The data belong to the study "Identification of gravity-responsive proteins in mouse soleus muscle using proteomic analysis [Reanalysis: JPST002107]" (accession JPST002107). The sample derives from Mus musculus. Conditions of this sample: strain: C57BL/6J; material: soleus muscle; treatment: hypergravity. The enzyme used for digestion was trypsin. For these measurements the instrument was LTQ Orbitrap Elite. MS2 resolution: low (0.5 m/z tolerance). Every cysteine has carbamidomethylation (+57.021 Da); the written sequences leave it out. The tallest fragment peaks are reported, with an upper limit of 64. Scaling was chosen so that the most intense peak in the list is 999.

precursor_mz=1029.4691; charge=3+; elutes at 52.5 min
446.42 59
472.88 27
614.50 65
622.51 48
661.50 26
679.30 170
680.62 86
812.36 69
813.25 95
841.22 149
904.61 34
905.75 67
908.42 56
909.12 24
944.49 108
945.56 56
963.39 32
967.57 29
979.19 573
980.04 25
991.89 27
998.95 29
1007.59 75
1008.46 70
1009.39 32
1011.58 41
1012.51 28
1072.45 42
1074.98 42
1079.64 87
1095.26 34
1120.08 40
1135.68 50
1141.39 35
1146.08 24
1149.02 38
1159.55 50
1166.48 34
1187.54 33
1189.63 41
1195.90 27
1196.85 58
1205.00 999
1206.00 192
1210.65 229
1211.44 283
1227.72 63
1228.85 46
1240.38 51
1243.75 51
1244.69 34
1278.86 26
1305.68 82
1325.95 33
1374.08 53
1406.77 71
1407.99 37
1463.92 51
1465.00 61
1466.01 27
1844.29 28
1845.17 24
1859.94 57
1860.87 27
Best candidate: GLP[+15.9949]GPP[+15.9949]GAP[+15.9949]GPQGFQGPP[+15.9949]GEPGEPGGSGP[+15.9949]M[+15.9949]GPR
Est. probability: 15%
Runners-up: GLP[+15.9949]GP[+15.9949]PGAP[+15.9949]GPQGFQGPP[+15.9949]GEPGEP[+15.9949]GGSGPM[+15.9949]GPR [15%]; GLP[+15.9949]GP[+15.9949]PGAP[+15.9949]GPQGFQGPP[+15.9949]GEPGEP[+15.9949]GGSGP[+15.9949]MGPR [5%]
The peaks do not settle the modification site.
Ions assigned (first sequence): 1205.00 y25²⁺; 979.19 b21²⁺; 1210.65 y13-NH3; 841.22 y18²⁺; 944.49 y10; 1406.77 b15; 812.36 y17²⁺; 614.50 y13²⁺; 1227.72 y13; 1859.94 b20; 945.56 y10 13C; 1228.85 y13 13C; 1149.02 b25²⁺; 1860.87 b20 13C; 472.88 y10²⁺; 661.50 b8-H2O